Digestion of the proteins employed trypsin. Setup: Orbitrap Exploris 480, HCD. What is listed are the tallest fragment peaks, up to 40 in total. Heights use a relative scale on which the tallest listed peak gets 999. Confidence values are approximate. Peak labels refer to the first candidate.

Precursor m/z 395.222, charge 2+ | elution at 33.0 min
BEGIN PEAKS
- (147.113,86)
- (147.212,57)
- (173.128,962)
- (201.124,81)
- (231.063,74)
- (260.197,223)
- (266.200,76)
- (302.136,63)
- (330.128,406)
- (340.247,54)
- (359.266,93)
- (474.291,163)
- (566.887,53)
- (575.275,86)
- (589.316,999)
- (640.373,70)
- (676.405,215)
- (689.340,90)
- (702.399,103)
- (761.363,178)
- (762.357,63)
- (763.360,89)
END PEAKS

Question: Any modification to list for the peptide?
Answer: Nope.

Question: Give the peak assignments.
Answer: 147.113: y1 | 260.197: y2 | 359.266: y3 | 474.291: y4 | 589.316: y5 | 702.399: y6 | 201.124: b2 | 173.128: a2 | 231.063: internal DD | 330.128: internal DDV

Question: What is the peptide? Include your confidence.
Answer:
1) SIDDVIK (confident)